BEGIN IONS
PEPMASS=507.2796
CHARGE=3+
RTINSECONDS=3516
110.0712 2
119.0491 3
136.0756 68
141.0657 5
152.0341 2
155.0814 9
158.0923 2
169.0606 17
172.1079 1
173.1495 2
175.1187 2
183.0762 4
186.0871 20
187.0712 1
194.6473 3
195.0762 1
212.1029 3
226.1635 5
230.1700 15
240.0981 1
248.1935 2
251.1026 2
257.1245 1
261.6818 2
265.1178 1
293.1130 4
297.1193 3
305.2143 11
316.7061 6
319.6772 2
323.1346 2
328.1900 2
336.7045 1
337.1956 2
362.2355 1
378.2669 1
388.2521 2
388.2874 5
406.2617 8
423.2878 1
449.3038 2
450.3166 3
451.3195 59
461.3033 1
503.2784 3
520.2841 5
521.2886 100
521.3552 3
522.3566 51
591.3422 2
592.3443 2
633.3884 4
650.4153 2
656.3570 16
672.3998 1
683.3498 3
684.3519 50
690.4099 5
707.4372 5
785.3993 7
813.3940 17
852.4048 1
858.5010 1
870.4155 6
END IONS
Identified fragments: 451.3195 (y(1) +K(+304.21)), 226.1635 (y(1)^2), 522.3566 (y(2) +A), 261.6818 (y(2)^2), 650.4153 (y(3) +Q), 707.4372 (y(4) +G), 406.2617 (b(1) +(+304.21)-T), 521.2886 (b(2) +D), 684.3519 (b(3) +Y), 813.3940 (b(4) +E), 870.4155 (b(5) +G), 633.3884 (y(3)-17), 690.4099 (y(4)-17), 503.2784 (b(2)-18), 852.4048 (b(5)-18), 378.2669 (a(1)), 656.3570 (a(3)), 785.3993 (a(4)), 158.0923 (internal-GQ-28), 169.0606 (internal-EG-18), 186.0871 (internal-GQ), 187.0712 (internal-EG), 257.1245 (internal-GQA), 265.1178 (internal-YE-28), 293.1130 (internal-YE), 136.0756 (imm(Y)), 305.2143 (intact tag)
Ranked matches:
1. (+304.21)-TDYEGQAK(+304.21) - almost certain, 99%
PTMs: a TMTpro tag on the N-terminus and a TMTpro tag on K8; Intensity explained: 82%; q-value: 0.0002; Protein's organism: Homo sapiens; Neutral mass: 1518.817 Da

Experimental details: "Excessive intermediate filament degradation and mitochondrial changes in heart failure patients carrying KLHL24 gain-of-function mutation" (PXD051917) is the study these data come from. Source organism: Homo sapiens. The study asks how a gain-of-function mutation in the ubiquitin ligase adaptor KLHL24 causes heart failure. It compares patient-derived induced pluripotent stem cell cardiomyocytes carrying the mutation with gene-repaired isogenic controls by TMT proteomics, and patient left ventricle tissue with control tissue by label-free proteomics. Protease: trypsin. Acquisition details: instrument Orbitrap Exploris 480, fragmentation HCD.